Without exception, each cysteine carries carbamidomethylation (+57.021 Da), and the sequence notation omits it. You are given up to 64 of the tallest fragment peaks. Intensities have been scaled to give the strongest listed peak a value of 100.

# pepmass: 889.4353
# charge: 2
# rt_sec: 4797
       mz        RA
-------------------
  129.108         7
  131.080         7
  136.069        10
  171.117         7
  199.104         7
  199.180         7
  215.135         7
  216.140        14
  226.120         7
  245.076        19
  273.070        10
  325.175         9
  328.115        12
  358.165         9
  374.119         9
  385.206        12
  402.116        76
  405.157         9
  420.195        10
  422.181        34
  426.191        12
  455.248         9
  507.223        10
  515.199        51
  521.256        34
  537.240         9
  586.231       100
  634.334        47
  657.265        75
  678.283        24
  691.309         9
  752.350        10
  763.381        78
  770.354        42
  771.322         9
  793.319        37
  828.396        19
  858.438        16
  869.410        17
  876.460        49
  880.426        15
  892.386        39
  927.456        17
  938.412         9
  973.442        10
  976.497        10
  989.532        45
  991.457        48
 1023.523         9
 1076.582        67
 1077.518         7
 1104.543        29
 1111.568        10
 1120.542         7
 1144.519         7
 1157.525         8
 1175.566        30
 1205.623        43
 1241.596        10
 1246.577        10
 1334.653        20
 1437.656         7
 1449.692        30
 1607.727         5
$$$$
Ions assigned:
422.18: y(3)
521.26: y(4)
634.33: y(5)
763.38: y(6)
876.46: y(7)
989.53: y(8)
1076.58: y(9)
1205.62: y(10)
1334.65: y(11)
1449.69: y(12)
1607.73: y(14)
1144.52: b(11)
405.16: y(3)-NH3
858.44: y(7)-H2O
426.19: b(5)-H2O
771.32: b(8)-H2O
880.43: prec-H2O++
374.12: internal DEE
Candidate peptides:
- GLGTDEESLIEIVCSR (prob. 99%)
Calculated monoisotopic mass: 1776.8564 Da
Precursor error: -0.2 ppm
Share of listed intensity explained: 37%
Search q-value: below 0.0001
Residues whose order the peaks leave open: G1-L2, G3-T4, C14-R16

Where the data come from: The sample comes from Cyprinus carpio. Sample conditions: material: skin mucus; treatment: Ichthyophthirius multifiliis exposure by cohabitation; time: 9 days post-exposure; group: exposed 9 days. The proteins underwent trypsin digestion. The experiment used TripleTOF 5600 as its mass spectrometer.